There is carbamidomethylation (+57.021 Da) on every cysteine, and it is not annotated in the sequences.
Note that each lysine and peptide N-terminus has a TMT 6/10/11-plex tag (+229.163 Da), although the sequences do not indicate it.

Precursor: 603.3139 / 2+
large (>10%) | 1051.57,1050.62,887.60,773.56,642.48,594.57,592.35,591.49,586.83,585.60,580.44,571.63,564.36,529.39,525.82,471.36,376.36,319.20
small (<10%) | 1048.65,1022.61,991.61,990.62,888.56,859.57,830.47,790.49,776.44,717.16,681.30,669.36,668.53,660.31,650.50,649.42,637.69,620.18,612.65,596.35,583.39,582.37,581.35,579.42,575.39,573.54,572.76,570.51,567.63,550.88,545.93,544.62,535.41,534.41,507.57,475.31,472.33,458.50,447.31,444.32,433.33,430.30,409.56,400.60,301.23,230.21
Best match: AEVIMNYH [secure, 99%]
Modifications: only the fixed ones
Elemental formula: C51[13C]4H85N12[15N]O15S
Precursor mass error: +1.6 ppm
Bond coverage: 6 of 7
Explained peaks: y2 (319.20), b2 (430.30), y3 (433.33), b3 (529.39), y4 (564.36), p-H2O++ (594.57), b4 (642.48), b5 (773.56), y6 (776.44), a6 (859.57), b6 (887.60), a7 (1022.61), b7 (1050.62), b7 isotope (1051.57)

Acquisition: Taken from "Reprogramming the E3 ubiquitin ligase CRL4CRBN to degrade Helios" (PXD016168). The analysed material came from Homo sapiens. Conditions of this sample: run type: fraction series; strain: Jurkat; material: cells; health: T-cell acute lymphoblastic leukemia cell line; time: 4 hours; tmt channels: vehicle (DMSO) x3, ALV1 1 µM, ALV2 1 µM; fraction: 20. The enzyme used for digestion was trypsin. Instrument used: Orbitrap Fusion Lumos. Fragmentation used: CID. Fragments were measured at unit resolution, so match them within 0.5 m/z.